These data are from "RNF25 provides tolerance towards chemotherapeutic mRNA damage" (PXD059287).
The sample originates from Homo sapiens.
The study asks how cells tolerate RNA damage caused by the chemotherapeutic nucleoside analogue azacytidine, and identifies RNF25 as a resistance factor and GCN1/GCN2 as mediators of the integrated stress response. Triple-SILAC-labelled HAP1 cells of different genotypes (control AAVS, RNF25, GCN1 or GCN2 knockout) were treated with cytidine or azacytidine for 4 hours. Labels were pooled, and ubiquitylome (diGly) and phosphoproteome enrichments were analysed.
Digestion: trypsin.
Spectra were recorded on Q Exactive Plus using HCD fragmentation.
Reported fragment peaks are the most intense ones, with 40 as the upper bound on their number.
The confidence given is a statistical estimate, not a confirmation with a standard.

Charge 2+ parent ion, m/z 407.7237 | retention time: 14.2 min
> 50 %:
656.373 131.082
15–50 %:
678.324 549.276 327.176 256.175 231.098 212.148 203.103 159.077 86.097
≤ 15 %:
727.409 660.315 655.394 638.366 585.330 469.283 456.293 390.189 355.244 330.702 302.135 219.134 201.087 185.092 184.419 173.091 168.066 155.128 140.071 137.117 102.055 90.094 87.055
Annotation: Imm-E at 102.055, a2 at 131.082, y1-H2O at 137.117, y1 at 155.128, b2 at 159.077, int(AE-CO) at 173.091, int(AE) at 201.087, int(ET-CO) at 203.103, int(ET) at 231.098, y2 at 256.175, int(AET) at 302.135, y3 at 355.244, y4 at 456.293, y5 at 585.330, y6-H2O at 638.366, y6 at 656.373, b7 at 660.315, y7 at 727.409
Likeliest peptide: SAAETVTK(+8)
Probability correct: 99%
Calculated mass: 813.4323 Da
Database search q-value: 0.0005
From protein: 10 kDa heat shock protein, mitochondrial (HSPE1, P61604)
Position in protein: 21-28
Neutral mass: 813.433 Da